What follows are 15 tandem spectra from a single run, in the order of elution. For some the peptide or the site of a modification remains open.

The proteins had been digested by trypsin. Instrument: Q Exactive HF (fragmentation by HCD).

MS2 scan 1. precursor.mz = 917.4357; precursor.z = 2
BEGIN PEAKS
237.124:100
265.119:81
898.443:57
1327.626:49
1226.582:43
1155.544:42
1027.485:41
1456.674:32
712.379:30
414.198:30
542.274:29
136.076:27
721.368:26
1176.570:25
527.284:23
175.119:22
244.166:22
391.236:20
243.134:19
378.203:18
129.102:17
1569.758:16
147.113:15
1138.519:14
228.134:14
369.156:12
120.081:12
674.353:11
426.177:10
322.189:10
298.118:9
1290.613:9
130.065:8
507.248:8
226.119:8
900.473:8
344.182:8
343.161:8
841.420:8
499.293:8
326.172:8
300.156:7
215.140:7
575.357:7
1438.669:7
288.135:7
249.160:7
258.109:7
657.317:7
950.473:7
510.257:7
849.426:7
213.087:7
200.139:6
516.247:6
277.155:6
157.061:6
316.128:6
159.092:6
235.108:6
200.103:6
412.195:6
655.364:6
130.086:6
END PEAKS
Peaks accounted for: 147.113 [y1]; 721.368 [y5]; 849.426 [y7]; 950.473 [y8]; 1176.570 [y10]; 1290.613 [y11]; 316.128 [b2]; 129.102 [y1-18]; 130.086 [y1-17]; 298.118 [b2-18]; 369.156 [b3-18]; 426.177 [b4-18]; 288.135 [a2]; 136.076 [imm Y]; 159.092 [imm W]
Possible identities:
- EWAGVNPETGAPQWYK via the M+1 peak (90%)
PTMs: none | Chemical formula: C85H117N21O25 | Calculated monoisotopic mass: 1831.8529 Da

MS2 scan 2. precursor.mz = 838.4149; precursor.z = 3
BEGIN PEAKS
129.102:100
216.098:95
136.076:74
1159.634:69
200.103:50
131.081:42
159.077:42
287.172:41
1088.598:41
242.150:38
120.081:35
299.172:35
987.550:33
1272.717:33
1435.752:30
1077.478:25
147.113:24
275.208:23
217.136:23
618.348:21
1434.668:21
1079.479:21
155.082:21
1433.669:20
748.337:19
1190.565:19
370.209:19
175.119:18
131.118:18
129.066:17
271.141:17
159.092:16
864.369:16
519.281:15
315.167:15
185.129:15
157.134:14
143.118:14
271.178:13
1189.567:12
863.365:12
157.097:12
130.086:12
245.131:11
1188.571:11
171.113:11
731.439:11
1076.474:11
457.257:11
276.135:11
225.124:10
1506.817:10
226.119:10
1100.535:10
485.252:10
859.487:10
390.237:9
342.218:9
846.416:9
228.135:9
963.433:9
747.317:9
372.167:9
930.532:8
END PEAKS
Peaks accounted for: 147.113 [y1]; 275.208 [y2]; 129.066 [b2]; 200.103 [b3]; 299.172 [b4]; 370.209 [b5]; 129.102 [y1-18]; 130.086 [y1-17]; 271.178 [a4]; 120.081 [imm F]; 136.076 [imm Y]
Possible identities:
- GAAVAIATPFNEDGMGVNYDELKK via the M+3 peak (90%)
PTMs: none | Chemical formula: C110H172N28O37S | Calculated monoisotopic mass: 2509.2159 Da

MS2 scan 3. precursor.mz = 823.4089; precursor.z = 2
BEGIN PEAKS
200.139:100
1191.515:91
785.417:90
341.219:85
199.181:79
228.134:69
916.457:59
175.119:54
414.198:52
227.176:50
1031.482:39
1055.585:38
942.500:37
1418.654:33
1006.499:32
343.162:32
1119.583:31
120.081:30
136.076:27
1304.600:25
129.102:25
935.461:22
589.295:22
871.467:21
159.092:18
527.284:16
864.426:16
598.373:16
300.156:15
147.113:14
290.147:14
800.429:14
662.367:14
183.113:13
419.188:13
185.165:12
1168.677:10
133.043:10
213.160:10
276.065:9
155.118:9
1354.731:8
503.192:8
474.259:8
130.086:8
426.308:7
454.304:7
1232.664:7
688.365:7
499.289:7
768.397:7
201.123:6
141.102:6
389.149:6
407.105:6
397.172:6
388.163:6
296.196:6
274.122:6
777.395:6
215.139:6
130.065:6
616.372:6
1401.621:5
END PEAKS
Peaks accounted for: 175.119 [y1]; 290.147 [y2]; 419.188 [y3]; 589.295 [y5]; 688.365 [y6]; 785.417 [y7]; 916.457 [y8]; 1031.482 [y9]; 1191.515 [y10]; 1304.600 [y11]; 1418.654 [y12]; 227.176 [b2]; 341.219 [b3]; 454.304 [b4]; 768.397 [y7-17]; 1401.621 [y12-17]; 199.181 [a2]; 426.308 [a4]; 200.139 [int IN-28]; 228.134 [int IN]; 274.122 [int IC[Carbamidomethyl]]; 276.065 [int C[Carbamidomethyl]D]; 300.156 [int GIE]; 388.163 [int NIC[Carbamidomethyl]]; 389.149 [int IC[Carbamidomethyl]D]; 407.105 [int C[Carbamidomethyl]DM]; 503.192 [int NIC[Carbamidomethyl]D]; 133.043 [imm C(cam)]
Possible identities:
- IINIC[Carbamidomethyl]DMPVGIEDR via the M+1 peak (99%)
PTMs: carbamidomethylation on C5 | Chemical formula: C69H117N19O23S2 | Calculated monoisotopic mass: 1643.8011 Da

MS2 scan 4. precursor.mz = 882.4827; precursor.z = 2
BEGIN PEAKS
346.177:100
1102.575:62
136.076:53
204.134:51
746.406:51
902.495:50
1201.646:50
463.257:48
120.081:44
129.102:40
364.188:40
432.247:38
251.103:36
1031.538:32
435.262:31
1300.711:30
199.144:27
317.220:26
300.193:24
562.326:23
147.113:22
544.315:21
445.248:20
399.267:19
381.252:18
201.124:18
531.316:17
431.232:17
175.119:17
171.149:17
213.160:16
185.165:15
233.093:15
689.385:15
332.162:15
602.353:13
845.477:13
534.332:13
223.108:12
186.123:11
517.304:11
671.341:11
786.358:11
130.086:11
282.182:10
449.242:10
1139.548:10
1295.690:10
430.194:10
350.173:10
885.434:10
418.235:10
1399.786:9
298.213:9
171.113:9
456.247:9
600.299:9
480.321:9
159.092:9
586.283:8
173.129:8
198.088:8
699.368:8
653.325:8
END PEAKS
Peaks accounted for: 147.113 [y1]; 204.134 [y2]; 317.220 [y3]; 432.247 [y4]; 531.316 [y5]; 602.353 [y6]; 689.385 [y7]; 746.406 [y8]; 845.477 [y9]; 902.495 [y10]; 1031.538 [y11]; 1102.575 [y12]; 1201.646 [y13]; 1300.711 [y14]; 1399.786 [y15]; 251.103 [b2]; 364.188 [b3]; 463.257 [b4]; 562.326 [b5]; 129.102 [y1-18]; 130.086 [y1-17]; 186.123 [y2-18]; 300.193 [y3-17]; 233.093 [b2-18]; 346.177 [b3-18]; 445.248 [b4-18]; 544.315 [b5-18]; 223.108 [a2]; 435.262 [a4]; 534.332 [a5]; 171.113 [int VA]; 171.149 [int VV-28]; 173.129 [int SI-28]; 185.165 [int IV-28]; 199.144 [int VV]; 201.124 [int SI]; 213.160 [int IV]; 298.213 [int VVV]; 136.076 [imm Y]
Possible identities:
- YSIVVVAEGVGSAVDIGK via the M+1 peak (99%)
PTMs: none | Chemical formula: C79H131N19O26 | Calculated monoisotopic mass: 1761.9513 Da

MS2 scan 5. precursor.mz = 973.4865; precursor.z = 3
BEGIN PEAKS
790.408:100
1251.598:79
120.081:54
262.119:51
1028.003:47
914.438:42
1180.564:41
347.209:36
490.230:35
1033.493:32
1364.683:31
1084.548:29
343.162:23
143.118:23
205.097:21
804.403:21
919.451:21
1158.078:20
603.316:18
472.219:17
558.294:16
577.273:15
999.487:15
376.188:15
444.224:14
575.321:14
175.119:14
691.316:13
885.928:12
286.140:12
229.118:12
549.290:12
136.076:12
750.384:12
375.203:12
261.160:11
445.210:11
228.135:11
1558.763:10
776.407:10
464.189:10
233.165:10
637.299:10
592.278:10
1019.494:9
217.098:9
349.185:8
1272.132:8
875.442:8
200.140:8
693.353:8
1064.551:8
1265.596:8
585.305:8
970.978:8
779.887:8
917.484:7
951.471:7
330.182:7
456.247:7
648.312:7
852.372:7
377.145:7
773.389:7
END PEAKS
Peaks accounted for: 175.119 [y1]; 349.185 [y3]; 693.353 [y7]; 790.408 [y8]; 919.451 [y9]; 1033.493 [y10]; 1180.564 [y11]; 1251.598 [y12]; 1364.683 [y13]; 1558.763 [y15]; 779.887 [y15^2+]; 885.928 [y17^2+]; 914.438 [y18^2+]; 970.978 [y19^2+]; 999.487 [y20^2+]; 1028.003 [y21^2+]; 1084.548 [y22^2+]; 1158.078 [y23^2+]; 1272.132 [y25^2+]; 205.097 [b2]; 262.119 [b3]; 375.203 [b4]; 490.230 [b5]; 603.316 [b6]; 750.384 [b7]; 1019.494 [y21-17^2+]; 472.219 [b5-18]; 585.305 [b6-18]; 347.209 [a4]; 575.321 [a6]; 228.135 [int GGI]; 229.118 [int ID]; 233.165 [int LF-28]; 261.160 [int LF]; 286.140 [int GID]; 343.162 [int GGID]; 376.188 [int DLF]; 120.081 [imm F]
Possible identities:
- FGGIDLFLGGIGPDGHIAFNEPGSSLSSR via the M+1 peak (99%)
PTMs: none | Chemical formula: C131H197N35O41 | Calculated monoisotopic mass: 2916.4406 Da

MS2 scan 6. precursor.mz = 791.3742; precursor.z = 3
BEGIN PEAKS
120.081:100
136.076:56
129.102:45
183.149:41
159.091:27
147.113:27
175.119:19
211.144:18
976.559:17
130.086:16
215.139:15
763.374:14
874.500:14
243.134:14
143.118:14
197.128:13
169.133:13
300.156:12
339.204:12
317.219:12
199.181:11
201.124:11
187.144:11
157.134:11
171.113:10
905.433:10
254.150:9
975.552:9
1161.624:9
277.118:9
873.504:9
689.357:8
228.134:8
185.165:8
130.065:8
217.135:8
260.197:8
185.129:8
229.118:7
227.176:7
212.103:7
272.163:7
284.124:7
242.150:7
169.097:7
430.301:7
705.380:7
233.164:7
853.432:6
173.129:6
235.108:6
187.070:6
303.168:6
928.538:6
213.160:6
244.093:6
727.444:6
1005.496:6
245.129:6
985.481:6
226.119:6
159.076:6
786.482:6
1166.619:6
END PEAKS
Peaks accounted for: 175.119 [y1]; 689.357 [y6]; 905.433 [y8]; 243.134 [b2]; 215.139 [a2]; 284.124 [int PAD]; 300.156 [int EAV]; 120.081 [imm F]
Possible identities:
- ELFEEQFPADFISEAVDQTR via the M+1 peak (30%)

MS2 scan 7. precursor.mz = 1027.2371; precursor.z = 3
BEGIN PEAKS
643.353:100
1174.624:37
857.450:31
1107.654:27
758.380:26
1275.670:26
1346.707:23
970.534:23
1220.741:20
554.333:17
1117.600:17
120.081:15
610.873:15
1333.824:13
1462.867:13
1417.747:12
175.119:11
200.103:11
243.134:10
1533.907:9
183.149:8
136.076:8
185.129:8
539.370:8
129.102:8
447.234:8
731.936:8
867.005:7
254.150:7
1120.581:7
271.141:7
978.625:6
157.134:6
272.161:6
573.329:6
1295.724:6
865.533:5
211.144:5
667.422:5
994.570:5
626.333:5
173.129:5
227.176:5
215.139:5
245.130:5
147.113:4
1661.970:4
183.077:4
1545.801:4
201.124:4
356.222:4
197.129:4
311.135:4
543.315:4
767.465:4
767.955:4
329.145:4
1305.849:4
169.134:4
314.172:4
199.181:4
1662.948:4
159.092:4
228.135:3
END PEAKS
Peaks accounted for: 175.119 [y1]; 447.234 [y4]; 643.353 [y6]; 758.380 [y7]; 857.450 [y8]; 970.534 [y9]; 1117.600 [y10]; 1174.624 [y11]; 1275.670 [y12]; 1346.707 [y13]; 1417.747 [y14]; 1545.801 [y15]; 539.370 [b5]; 865.533 [b9]; 1107.654 [b11]; 554.333 [b11^2+]; 1220.741 [b12]; 610.873 [b12^2+]; 1333.824 [b13]; 667.422 [b13^2+]; 1462.867 [b14]; 731.936 [b14^2+]; 1533.907 [b15]; 767.465 [b15^2+]; 1661.970 [b16]; 867.005 [b17^2+]; 626.333 [y6-17]; 157.134 [int AL-28]; 169.134 [int PV-28]; 185.129 [int AL]; 197.129 [int PV]; 199.181 [int LL-28]; 200.103 [int AQ]; 215.139 [int LE-28]; 227.176 [int LL]; 243.134 [int LE]; 271.141 [int AQA]; 311.135 [int EAQ-18]; 314.172 [int ALE]; 329.145 [int EAQ]; 356.222 [int LEL]; 120.081 [imm F]
Possible identities:
- IGLVRPGTALELLEAQAATGFIVDPVSNAR via the M+1 peak (98%)
PTMs: none | Chemical formula: C137H228N38O42 | Calculated monoisotopic mass: 3077.6873 Da | Source protein: Desmoplakin (DSP, A0A8V0Y884)

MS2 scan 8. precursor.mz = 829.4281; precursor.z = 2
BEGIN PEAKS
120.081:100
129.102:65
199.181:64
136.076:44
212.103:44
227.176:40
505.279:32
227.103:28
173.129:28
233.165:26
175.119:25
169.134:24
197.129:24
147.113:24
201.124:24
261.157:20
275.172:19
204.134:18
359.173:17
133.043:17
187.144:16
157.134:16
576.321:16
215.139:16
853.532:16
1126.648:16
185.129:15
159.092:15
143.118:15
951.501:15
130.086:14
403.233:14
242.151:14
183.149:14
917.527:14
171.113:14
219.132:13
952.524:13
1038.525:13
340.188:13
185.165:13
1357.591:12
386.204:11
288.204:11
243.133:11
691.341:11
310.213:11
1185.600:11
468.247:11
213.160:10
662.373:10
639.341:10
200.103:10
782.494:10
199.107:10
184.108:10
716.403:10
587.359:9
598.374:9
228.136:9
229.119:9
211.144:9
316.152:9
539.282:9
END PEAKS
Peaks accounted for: 147.113 [y1]; 505.279 [y4]; 576.321 [y5]; 691.341 [y6]; 951.501 [y8]; 1038.525 [y9]; 1185.600 [y10]; 261.157 [b2]; 129.102 [y1-18]; 130.086 [y1-17]; 233.165 [a2]; 359.173 [int FPN]; 120.081 [imm F]
Possible identities:
- LFPNFSFLDAPFNK via the M+1 peak (99%)
PTMs: none | Chemical formula: C82H113N17O20 | Calculated monoisotopic mass: 1655.8348 Da

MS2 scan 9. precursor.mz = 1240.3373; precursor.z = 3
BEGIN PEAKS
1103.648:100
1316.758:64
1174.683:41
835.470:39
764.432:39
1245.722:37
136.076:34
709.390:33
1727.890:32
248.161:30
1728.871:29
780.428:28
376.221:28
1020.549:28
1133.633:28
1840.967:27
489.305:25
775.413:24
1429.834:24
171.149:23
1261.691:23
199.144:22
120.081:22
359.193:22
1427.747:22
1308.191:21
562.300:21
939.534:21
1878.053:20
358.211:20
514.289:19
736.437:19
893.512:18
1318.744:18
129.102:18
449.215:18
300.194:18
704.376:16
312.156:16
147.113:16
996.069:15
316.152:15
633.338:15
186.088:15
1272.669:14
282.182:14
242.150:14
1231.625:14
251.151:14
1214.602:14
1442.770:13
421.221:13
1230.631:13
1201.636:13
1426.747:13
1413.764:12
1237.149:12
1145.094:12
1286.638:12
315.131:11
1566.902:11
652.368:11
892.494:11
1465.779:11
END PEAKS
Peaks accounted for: 147.113 [y1]; 248.161 [y2]; 376.221 [y3]; 489.305 [y4]; 652.368 [y5]; 709.390 [y6]; 780.428 [y7]; 893.512 [y8]; 1103.648 [y10]; 1174.683 [y11]; 1245.722 [y12]; 1316.758 [y13]; 1429.834 [y14]; 1566.902 [y15]; 1878.053 [y18]; 939.534 [y18^2+]; 996.069 [y19^2+]; 1413.764 [y26^2+]; 199.144 [b2]; 300.194 [b3]; 514.289 [b5]; 764.432 [b7]; 835.470 [b8]; 892.494 [b9]; 1020.549 [b10]; 1133.633 [b11]; 1261.691 [b12]; 1465.779 [b14]; 1727.890 [b16]; 1840.967 [b17]; 1145.094 [b21^2+]; 1201.636 [b22^2+]; 1237.149 [b23^2+]; 1272.669 [b24^2+]; 1308.191 [b25^2+]; 129.102 [y1-18]; 358.211 [y3-18]; 359.193 [y3-17]; 282.182 [b3-18]; 171.149 [a2]; 736.437 [a7]; 186.088 [int GQ]; 242.150 [int QI]; 251.151 [int LH]; 312.156 [int PVD]; 316.152 [int TVD]; 449.215 [int PVDH]; 562.300 [int PVDHL]; 633.338 [int PVDHLA]; 120.081 [imm F]; 136.076 [imm Y]
Possible identities:
- VVTVDLHAGQIQGFFDIPVDHLAAAPLLAGYIQTK via the M+1 peak (99%)
PTMs: none | Chemical formula: C173H269N43O48 | Calculated monoisotopic mass: 3716.9930 Da

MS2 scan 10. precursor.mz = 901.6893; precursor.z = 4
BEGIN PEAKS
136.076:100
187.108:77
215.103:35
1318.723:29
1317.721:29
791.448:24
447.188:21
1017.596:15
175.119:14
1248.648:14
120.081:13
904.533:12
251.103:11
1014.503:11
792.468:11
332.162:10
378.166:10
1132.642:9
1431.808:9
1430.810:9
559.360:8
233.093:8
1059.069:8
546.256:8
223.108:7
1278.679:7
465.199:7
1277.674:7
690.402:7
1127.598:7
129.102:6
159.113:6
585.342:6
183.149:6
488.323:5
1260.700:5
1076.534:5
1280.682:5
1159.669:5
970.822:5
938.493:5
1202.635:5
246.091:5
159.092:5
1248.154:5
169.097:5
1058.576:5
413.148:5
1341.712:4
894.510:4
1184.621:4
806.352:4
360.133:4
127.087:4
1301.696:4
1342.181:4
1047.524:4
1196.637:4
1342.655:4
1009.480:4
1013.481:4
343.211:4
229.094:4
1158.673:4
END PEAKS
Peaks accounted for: 175.119 [y1]; 488.323 [y4]; 559.360 [y5]; 690.402 [y6]; 791.448 [y7]; 904.533 [y8]; 1132.642 [y10]; 1260.700 [y11]; 1317.721 [y12]; 1430.810 [y13]; 1058.576 [y20^2+]; 1248.154 [y24^2+]; 215.103 [b2]; 378.166 [b3]; 465.199 [b4]; 447.188 [b4-18]; 546.256 [b5-18]; 187.108 [a2]; 223.108 [int YS-28]; 229.094 [int NN]; 233.093 [int YS-18]; 246.091 [int MN]; 251.103 [int YS]; 360.133 [int MNN]; 136.076 [imm Y]; 159.092 [imm W]; 1059.069 [y20^2+ isotope]; 1248.648 [y24^2+ isotope]; 1318.723 [y12 isotope]; 1431.808 [y13 isotope]
Possible identities:
- DVYSVMNNWGANHGAISYGHIGQDLITMASILR (90%)
PTMs: none | Chemical formula: C158H243N45O48S2 | Calculated monoisotopic mass: 3602.7399 Da | Error: -3.3 ppm

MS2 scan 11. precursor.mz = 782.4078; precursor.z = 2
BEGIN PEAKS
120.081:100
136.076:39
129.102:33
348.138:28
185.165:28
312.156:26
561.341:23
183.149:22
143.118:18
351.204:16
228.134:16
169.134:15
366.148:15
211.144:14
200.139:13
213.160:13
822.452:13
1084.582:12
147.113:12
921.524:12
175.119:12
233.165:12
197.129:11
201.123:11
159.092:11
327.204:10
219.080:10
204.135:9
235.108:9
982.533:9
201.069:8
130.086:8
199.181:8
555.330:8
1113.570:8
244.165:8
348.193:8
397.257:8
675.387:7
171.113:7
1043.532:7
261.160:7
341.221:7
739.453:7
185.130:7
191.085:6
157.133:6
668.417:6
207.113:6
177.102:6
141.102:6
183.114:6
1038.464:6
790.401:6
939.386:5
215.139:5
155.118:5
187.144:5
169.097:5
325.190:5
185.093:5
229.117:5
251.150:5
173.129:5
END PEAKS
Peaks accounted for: 147.113 [y1]; 204.135 [y2]; 351.204 [y3]; 561.341 [y5]; 675.387 [y6]; 822.452 [y7]; 921.524 [y8]; 1084.582 [y9]; 219.080 [b2]; 366.148 [b3]; 129.102 [y1-18]; 130.086 [y1-17]; 201.069 [b2-18]; 348.138 [b3-18]; 191.085 [a2]; 183.149 [int PI-28]; 207.113 [int SF-28]; 211.144 [int PI]; 233.165 [int FL-28]; 235.108 [int SF]; 261.160 [int FL]; 325.190 [int NPI]; 348.193 [int SFL]; 120.081 [imm F]; 136.076 [imm Y]
Possible identities:
- MSFLYVFNPIFGK via the M+1 peak (99%)
PTMs: none | Chemical formula: C78H111N15O17S | Calculated monoisotopic mass: 1561.8003 Da | Source protein: ER membrane protein complex subunit 1 (EMC1, Q5ZL00)

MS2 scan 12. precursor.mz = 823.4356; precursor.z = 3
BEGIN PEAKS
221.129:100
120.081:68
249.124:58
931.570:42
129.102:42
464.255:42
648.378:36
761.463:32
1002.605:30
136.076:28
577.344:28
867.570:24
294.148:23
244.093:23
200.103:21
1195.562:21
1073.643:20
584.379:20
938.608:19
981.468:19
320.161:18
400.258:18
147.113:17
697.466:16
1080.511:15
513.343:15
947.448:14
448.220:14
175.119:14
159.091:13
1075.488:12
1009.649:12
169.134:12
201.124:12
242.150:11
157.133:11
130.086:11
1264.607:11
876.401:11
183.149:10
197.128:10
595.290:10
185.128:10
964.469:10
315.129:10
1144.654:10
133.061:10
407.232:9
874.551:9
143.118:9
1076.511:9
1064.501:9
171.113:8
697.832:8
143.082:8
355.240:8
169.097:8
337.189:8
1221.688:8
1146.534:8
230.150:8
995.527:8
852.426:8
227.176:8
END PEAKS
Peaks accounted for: 147.113 [y1]; 294.148 [y2]; 407.232 [y3]; 464.255 [y4]; 577.344 [y5]; 648.378 [y6]; 761.463 [y7]; 874.551 [y8]; 931.570 [y9]; 1002.605 [y10]; 1073.643 [y11]; 249.124 [b2]; 320.161 [b3]; 448.220 [b4]; 595.290 [b5]; 852.426 [b7]; 981.468 [b8]; 1195.562 [b10]; 697.832 [b12^2+]; 129.102 [y1-18]; 130.086 [y1-17]; 230.150 [y2-64]; 400.258 [y4-64]; 513.343 [y5-64]; 584.379 [y6-64]; 697.466 [y7-64]; 867.570 [y9-64]; 938.608 [y10-64]; 1009.649 [y11-64]; 221.129 [a2]; 143.082 [int AA]; 143.118 [int GL-28]; 157.133 [int LA-28]; 171.113 [int GL]; 185.128 [int LA]; 200.103 [int AQ]; 227.176 [int LL]; 242.150 [int AGL]; 244.093 [int DQ]; 315.129 [int DQA]; 120.081 [imm F]
Possible identities:
- TFAQFKEEVDQAAAGLLALGLM[Oxidation]K via the M+1 peak (99%)
PTMs: oxidation on M22 | Chemical formula: C111H179N27O34S | Calculated monoisotopic mass: 2466.2828 Da | Source protein: Medium-chain acyl-CoA ligase ACSF2, mitochondrial (ACSF2, A0A8V1AJQ5)

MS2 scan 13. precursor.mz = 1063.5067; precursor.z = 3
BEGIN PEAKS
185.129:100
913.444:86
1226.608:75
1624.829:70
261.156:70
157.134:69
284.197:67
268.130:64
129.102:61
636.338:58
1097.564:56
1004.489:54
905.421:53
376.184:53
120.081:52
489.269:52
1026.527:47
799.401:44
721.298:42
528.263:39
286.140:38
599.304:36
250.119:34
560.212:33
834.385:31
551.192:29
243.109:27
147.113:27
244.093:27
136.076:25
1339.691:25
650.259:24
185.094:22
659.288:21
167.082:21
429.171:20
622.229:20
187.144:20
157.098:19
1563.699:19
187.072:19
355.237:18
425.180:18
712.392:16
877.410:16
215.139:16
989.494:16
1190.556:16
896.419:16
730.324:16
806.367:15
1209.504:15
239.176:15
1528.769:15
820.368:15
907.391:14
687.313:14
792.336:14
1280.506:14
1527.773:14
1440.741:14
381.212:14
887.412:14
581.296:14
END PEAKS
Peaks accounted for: 147.113 [y1]; 261.156 [y2]; 376.184 [y3]; 489.269 [y4]; 636.338 [y5]; 799.401 [y6]; 913.444 [y7]; 1026.527 [y8]; 1097.564 [y9]; 1226.608 [y10]; 1339.691 [y11]; 1440.741 [y12]; 1527.773 [y13]; 1624.829 [y14]; 185.129 [b2]; 284.197 [b3]; 355.237 [b4]; 687.313 [b7]; 834.385 [b8]; 905.421 [b9]; 1004.489 [b10]; 1190.556 [b12]; 1563.699 [b16]; 129.102 [y1-18]; 896.419 [y7-17]; 887.412 [b9-18]; 157.134 [a2]; 157.098 [int VG]; 167.082 [int PS-18]; 185.094 [int PS]; 187.072 [int AN[Deamidated]]; 187.144 [int TI-28]; 215.139 [int TI]; 243.109 [int GAN]; 244.093 [int AN[Deamidated]G]; 286.140 [int VAN[Deamidated]]; 425.180 [int NYF]; 599.304 [int PSTIEA]; 120.081 [imm F]; 136.076 [imm Y]; 1528.769 [y13 isotope]
Possible identities:
- ALVAN[Deamidated]GC[Carbamidomethyl]FAVGEGANMPSTIEAINYFLDNK via the M+1 peak (90%)
PTMs: deamidation on N5 and carbamidomethylation on C7 | Chemical formula: C140H215N35O46S2 | Calculated monoisotopic mass: 3186.5002 Da

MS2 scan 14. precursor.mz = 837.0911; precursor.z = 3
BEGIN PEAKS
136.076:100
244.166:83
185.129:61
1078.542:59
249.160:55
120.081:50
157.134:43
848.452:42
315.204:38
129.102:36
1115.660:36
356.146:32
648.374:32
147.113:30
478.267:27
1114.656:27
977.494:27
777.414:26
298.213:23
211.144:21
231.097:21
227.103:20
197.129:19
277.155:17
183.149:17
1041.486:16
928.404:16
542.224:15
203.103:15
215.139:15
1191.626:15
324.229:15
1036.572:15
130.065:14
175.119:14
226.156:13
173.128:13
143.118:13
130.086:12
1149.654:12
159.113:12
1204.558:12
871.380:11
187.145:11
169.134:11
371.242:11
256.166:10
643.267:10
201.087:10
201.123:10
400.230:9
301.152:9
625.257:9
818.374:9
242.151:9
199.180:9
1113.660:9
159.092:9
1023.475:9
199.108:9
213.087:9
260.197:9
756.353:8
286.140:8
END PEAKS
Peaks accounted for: 147.113 [y1]; 244.166 [y2]; 315.204 [y3]; 478.267 [y4]; 648.374 [y6]; 777.414 [y7]; 848.452 [y8]; 977.494 [y9]; 1078.542 [y10]; 1191.626 [y11]; 277.155 [b2]; 818.374 [b6]; 1204.558 [b10]; 129.102 [y1-18]; 130.086 [y1-17]; 226.156 [y2-18]; 249.160 [a2]; 187.145 [int TL-28]; 197.129 [int TL-18]; 199.108 [int PE-28]; 201.087 [int EA]; 203.103 [int TE-28]; 213.087 [int TE-18]; 215.139 [int TL]; 227.103 [int PE]; 231.097 [int TE]; 286.140 [int LDG]; 356.146 [int PEE]; 542.224 [int PEEW]; 756.353 [int PEEWTL]; 136.076 [imm Y]; 159.092 [imm W]
Possible identities:
- LYPEEWTLDGLITEAEGIYAPK via the M+1 peak (99%)
PTMs: none | Chemical formula: C117H174N24O37 | Calculated monoisotopic mass: 2507.2472 Da

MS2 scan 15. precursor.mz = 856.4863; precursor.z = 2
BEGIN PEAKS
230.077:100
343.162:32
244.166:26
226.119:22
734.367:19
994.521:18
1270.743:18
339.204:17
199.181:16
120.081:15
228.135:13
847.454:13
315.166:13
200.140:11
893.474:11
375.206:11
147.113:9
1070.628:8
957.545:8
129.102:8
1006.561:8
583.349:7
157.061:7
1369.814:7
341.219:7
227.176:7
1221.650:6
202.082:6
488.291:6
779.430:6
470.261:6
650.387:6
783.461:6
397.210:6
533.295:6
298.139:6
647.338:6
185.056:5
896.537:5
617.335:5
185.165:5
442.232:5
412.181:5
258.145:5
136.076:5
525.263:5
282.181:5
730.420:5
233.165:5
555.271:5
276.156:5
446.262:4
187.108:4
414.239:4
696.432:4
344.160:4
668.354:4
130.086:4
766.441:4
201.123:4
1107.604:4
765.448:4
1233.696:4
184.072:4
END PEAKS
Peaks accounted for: 147.113 [y1]; 244.166 [y2]; 375.206 [y3]; 488.291 [y4]; 617.335 [y5]; 730.420 [y6]; 957.545 [y8]; 1070.628 [y9]; 1270.743 [y11]; 1369.814 [y12]; 230.077 [b2]; 343.162 [b3]; 442.232 [b4]; 129.102 [y1-18]; 130.086 [y1-17]; 202.082 [a2]; 315.166 [a3]; 414.239 [a4]; 187.108 [int VS]; 199.181 [int LI-28]; 200.140 [int IN-28]; 201.123 [int SL]; 227.176 [int LI]; 228.135 [int IN]; 341.219 [int LIN]; 470.261 [int NLLE]
Possible identities:
- NN[Deamidated]LVSLINLLELMPK (55%)
- N[Deamidated]NLVSLINLLELMPK (45%)
The doubt is over which residue is modified.